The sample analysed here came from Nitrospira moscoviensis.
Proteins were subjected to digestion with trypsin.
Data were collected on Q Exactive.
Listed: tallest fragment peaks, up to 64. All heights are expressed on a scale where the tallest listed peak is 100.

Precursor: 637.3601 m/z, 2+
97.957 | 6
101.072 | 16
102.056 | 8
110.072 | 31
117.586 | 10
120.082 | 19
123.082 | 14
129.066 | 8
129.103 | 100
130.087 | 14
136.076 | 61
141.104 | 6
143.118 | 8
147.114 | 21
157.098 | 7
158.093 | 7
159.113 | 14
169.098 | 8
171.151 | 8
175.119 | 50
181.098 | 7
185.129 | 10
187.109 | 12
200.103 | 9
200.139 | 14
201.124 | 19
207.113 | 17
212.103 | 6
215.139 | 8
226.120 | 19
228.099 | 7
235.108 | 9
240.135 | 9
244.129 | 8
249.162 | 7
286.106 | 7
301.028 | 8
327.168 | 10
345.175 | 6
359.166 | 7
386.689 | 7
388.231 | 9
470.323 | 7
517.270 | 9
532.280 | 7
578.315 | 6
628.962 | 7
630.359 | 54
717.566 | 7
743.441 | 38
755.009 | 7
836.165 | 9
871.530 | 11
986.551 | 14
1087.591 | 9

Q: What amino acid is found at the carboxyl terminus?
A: It is arginine (R).

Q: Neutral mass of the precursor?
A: First m/z − 1.00728, then × 2: 1272.706 Da.

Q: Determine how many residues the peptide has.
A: 11 residues.

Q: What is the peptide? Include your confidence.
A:
* VSTDKILENVR	99%

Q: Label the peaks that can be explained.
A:
175.119,y1
388.231,y3
517.270,y4
630.359,y5
743.441,y6
871.530,y7
986.551,y8
1087.591,y9
187.109,b2
158.093,y1-17
169.098,b2-18
159.113,a2
327.168,int(TDK-18)
345.175,int(TDK)
102.056,imm. E